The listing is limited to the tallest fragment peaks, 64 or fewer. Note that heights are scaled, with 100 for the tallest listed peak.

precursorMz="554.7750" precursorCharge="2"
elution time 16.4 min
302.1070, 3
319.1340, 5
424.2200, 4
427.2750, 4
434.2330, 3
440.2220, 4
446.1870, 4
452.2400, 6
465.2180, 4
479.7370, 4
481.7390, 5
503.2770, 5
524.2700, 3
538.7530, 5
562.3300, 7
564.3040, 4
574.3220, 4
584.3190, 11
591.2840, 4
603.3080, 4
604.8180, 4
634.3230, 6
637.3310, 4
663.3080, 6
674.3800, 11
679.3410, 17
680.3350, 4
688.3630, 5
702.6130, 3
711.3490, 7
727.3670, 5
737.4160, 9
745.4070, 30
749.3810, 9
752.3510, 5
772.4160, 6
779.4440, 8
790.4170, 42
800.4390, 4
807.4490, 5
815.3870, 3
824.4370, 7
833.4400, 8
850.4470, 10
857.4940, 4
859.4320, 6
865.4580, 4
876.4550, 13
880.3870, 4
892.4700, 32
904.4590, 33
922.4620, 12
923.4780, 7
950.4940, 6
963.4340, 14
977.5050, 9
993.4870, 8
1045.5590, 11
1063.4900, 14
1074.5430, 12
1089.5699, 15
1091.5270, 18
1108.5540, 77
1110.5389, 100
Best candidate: DTFARAKNW
Match probability: 55%
Not ruled out: ESFARAKNW, probability 45%
More than one sequence is compatible with the scan.
Observed mass: 1107.535 Da
Labelled peaks for the leading candidate:
| m/z | ion |
|---|---|
| 302.1070 | y2-17 |
| 319.1340 | y2 |
| 427.2750 | int(ARAK) |
| 591.2840 | b5 |
| 674.3800 | y5 |
| 745.4070 | y6 |
| 772.4160 | b7-18 |
| 790.4170 | b7 |
| 876.4550 | a8 |
| 892.4700 | y7 |
| 904.4590 | b8 |
| 1108.5540 | precursor |

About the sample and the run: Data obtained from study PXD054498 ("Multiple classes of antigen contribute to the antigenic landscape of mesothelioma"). Organism of origin: Homo sapiens. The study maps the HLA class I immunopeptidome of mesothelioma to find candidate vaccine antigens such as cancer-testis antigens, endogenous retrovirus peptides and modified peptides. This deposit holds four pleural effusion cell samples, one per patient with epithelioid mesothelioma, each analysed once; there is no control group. Sample conditions: material: pleural effusion cells; clinical group: epithelioid malignant pleural mesothelioma; extract: HLA class I peptides (W6/32 immunoprecipitation). The samples were not digested with a protease. The instrument was Bruker Daltonics timsTOF series.